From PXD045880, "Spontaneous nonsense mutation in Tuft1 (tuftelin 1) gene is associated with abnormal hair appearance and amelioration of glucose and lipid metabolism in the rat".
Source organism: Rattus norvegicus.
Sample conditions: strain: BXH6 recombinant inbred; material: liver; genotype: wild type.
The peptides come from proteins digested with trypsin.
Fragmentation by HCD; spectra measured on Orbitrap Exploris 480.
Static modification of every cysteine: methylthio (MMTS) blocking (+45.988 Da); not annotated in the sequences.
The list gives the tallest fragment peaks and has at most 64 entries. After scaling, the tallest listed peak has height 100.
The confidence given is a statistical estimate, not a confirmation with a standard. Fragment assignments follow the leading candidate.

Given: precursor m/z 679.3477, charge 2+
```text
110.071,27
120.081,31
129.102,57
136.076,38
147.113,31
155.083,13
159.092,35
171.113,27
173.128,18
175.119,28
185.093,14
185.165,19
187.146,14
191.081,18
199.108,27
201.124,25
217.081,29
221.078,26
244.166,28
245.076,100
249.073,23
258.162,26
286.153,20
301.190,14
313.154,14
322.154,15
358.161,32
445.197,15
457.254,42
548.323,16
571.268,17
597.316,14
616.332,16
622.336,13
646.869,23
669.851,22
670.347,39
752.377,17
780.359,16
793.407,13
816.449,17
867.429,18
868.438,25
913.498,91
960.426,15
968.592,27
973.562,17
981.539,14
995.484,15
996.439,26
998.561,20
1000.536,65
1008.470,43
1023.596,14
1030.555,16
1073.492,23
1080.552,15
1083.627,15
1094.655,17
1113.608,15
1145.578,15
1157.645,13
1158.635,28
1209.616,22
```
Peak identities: 147.11 y1 +K | 244.17 y2 +P | 616.33 y6 | 816.45 y8 +SL | 913.50 y9 +P | 457.25 y9²⁺ | 1000.54 y10 +S | 1113.61 y11 +I | 245.08 b2 +DE | 358.16 b3 +I | 445.20 b4 +S | 129.10 y1-H2O | 217.08 a2 | 670.35 precursor-H2O²⁺ | 571.27 PSLSAD internal
Interpretation: DEISPSLSADVPK, almost certain
PTMs: none
Molecular formula: C58H96N14O23
Backbone bonds with an ion: 7 of 12
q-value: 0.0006
Protein's organism: Rattus norvegicus
Residues whose order the peaks leave open: D1-E2, S6-L7, S8-V11